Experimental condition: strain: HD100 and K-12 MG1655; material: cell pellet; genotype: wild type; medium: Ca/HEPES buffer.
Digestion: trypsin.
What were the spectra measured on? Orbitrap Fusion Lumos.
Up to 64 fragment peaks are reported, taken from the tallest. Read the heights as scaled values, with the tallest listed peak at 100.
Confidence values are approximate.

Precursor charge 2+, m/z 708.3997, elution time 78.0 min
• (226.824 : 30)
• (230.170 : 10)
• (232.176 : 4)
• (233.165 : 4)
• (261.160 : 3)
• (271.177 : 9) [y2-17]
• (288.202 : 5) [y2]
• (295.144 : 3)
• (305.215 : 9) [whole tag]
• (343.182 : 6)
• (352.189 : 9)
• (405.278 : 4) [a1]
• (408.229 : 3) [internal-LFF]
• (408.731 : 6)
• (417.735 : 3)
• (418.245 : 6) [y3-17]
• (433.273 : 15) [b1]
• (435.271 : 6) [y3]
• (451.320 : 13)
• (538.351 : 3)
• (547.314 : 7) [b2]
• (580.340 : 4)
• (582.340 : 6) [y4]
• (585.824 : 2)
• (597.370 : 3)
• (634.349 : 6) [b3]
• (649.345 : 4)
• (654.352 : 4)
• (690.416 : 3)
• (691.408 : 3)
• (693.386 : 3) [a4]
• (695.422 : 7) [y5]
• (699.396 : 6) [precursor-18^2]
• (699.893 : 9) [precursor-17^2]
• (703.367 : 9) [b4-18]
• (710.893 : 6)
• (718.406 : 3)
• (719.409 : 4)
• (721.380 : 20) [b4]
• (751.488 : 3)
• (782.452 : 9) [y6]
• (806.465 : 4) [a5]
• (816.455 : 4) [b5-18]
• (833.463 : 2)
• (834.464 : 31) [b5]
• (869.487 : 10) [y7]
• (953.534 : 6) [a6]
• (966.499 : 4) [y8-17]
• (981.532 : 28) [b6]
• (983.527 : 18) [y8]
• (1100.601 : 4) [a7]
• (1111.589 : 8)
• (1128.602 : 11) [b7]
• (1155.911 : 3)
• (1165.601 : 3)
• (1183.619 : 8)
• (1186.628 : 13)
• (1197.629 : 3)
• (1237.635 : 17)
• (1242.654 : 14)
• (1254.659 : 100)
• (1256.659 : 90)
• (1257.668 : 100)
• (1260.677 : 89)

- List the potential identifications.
  [TMTpro]-QNSSLFFLR
Match confidence: secure, 99%

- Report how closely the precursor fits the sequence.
  The calculated m/z is 708.4019, so the error is -3.2 ppm.